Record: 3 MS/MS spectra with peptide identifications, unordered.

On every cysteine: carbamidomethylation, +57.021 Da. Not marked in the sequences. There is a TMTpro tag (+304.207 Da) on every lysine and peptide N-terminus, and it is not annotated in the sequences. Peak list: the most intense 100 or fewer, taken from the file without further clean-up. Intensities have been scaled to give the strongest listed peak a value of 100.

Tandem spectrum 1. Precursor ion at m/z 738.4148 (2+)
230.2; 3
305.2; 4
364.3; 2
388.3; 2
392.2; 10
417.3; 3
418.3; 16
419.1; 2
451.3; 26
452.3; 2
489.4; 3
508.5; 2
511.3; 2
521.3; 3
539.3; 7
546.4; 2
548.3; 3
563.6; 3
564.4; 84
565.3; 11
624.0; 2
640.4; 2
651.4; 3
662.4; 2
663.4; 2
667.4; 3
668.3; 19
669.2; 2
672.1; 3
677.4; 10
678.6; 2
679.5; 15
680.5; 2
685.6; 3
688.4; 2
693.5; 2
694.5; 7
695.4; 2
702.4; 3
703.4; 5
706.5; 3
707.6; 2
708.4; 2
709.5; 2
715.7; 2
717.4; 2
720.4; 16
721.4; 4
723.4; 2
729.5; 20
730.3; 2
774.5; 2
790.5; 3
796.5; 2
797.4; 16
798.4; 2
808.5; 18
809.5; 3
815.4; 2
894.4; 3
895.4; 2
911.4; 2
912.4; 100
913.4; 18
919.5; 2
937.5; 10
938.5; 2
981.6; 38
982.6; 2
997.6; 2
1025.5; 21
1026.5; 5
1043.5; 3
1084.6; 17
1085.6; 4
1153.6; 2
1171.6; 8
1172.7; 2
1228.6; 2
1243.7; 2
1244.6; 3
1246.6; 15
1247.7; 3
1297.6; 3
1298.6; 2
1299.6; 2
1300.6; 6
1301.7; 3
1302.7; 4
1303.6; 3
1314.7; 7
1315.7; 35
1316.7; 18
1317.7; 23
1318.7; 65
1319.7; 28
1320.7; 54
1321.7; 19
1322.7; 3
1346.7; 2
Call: SFEEDLK (confident, 99%)
Mass error: -1.0 ppm | Neutral mass: 1474.815 Da | Stretches of unproven order: none
Peak labels: 364.3 = a1, 392.2 = b1, 451.3 = y1, 452.3 = y1 iso1, 511.3 = a2, 521.3 = b2-18, 539.3 = b2, 546.4 = y2-18, 564.4 = y2, 565.3 = y2 iso1, 640.4 = a3, 662.4 = y3-17, 668.3 = b3, 669.2 = b3 iso1, 679.5 = y3, 680.5 = y3 iso1, 729.5 = precursor-18^2+, 790.5 = y4-18, 797.4 = b4, 798.4 = b4 iso1, 808.5 = y4, 809.5 = y4 iso1, 894.4 = b5-18, 912.4 = b5, 913.4 = b5 iso1, 919.5 = y5-18, 937.5 = y5, 938.5 = y5 iso1, 1025.5 = b6, 1026.5 = b6 iso1, 1084.6 = y6, 1085.6 = y6 iso1

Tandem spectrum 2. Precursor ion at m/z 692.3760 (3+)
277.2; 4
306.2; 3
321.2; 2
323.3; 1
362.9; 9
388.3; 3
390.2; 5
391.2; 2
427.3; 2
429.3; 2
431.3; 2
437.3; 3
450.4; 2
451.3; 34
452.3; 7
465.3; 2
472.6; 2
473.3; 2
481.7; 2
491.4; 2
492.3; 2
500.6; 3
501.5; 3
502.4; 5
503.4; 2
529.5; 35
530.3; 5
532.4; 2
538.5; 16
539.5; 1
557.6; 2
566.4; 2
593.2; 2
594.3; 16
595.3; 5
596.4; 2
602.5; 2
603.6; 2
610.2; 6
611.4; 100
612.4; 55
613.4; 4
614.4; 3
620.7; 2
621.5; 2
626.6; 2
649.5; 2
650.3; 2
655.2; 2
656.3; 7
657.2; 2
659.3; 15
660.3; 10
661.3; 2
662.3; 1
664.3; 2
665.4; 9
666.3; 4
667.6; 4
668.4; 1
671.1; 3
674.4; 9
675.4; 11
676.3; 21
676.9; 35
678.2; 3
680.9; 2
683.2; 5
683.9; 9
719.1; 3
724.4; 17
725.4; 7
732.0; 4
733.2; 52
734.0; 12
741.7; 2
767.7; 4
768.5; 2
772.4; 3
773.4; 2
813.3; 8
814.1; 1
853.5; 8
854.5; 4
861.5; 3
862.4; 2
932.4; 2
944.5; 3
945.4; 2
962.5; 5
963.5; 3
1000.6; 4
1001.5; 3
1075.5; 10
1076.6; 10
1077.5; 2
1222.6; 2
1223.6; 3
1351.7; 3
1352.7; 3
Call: CEVPATLFEICK (confident, 99%)
Mass error: -1.3 ppm | Neutral mass: 2074.106 Da | Stretches of unproven order: C1-E2, V3-A5
Peak labels: 306.2 = y2^2+, 362.9 = y3^2+, 437.3 = a1, 451.3 = y1, 452.3 = y1 iso1, 529.5 = b7-18^2+, 538.5 = b7^2+, 594.3 = b2, 595.3 = b2 iso1, 611.4 = y2, 665.4 = a3, 675.4 = b3-18, 676.3 = b9^2+ or b3-17, 724.4 = y3, 725.4 = y3 iso1, 733.2 = b10^2+, 772.4 = b4-18, 813.3 = b11^2+, 853.5 = y4, 854.5 = y4 iso1, 861.5 = b5, 862.4 = b5 iso1, 944.5 = b6-18, 945.4 = b6-18 iso1, 962.5 = b6, 963.5 = b6 iso1, 1000.6 = y5, 1001.5 = y5 iso1, 1075.5 = b7, 1222.6 = b8, 1351.7 = b9

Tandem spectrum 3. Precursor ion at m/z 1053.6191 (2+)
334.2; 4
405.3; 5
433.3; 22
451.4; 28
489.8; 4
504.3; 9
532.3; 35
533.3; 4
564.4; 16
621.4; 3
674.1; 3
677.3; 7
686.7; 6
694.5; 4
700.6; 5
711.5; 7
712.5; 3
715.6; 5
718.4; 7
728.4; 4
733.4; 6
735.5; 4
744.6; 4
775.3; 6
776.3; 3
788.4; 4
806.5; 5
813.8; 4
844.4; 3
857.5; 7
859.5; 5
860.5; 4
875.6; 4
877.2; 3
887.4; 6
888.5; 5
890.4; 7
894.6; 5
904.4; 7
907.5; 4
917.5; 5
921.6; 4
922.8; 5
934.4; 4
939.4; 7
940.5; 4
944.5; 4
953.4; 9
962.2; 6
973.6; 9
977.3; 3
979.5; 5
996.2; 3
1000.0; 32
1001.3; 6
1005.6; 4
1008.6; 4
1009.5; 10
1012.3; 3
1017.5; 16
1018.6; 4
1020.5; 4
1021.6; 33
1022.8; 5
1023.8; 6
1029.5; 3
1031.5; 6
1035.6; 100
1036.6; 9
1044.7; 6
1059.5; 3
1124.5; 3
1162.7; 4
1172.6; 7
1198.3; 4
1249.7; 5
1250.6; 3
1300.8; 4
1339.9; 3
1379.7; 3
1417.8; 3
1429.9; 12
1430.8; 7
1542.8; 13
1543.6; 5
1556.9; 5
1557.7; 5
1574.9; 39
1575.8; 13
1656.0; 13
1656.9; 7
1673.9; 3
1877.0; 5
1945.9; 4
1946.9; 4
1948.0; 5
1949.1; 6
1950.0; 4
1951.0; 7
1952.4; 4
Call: QVPVESDLQEIIK (confident, 99%)
Mass error: +0.3 ppm | Neutral mass: 2105.224 Da | Stretches of unproven order: P3-V4
Peak labels: 405.3 = a1, 433.3 = b1, 451.4 = y1, 504.3 = a2, 532.3 = b2, 533.3 = b2 iso1, 564.4 = y2, 700.6 = a4, 711.5 = b4-17, 712.5 = b4-17 iso1, 728.4 = b4, 806.5 = y4, 857.5 = b5, 917.5 = y5-17, 944.5 = b6, 1059.5 = b7, 1162.7 = y7, 1172.6 = b8, 1249.7 = y8, 1250.6 = y8 iso1, 1300.8 = b9, 1429.9 = b10, 1430.8 = b10 iso1, 1542.8 = b11, 1543.6 = b11 iso1, 1556.9 = y11-18, 1574.9 = y11, 1575.8 = y11 iso1, 1656.0 = b12, 1673.9 = y12

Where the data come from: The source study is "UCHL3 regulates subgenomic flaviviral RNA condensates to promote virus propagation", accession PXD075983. The sample analysed here came from Homo sapiens. Conditions of this sample: strain: HEK293; material: streptavidin pulldown of cell lysate; extract: biotinylated proteins (BASU proximity labelling, streptavidin enrichment); mixed conditions: ZIKV sfRNA-BoxB or control RNA motif, Zika virus or mock infection. Digestion of the proteins employed trypsin. Instrument used: Q Exactive HF. Fragmentation used: CID. Expect fragment mass errors of up to 0.5 m/z.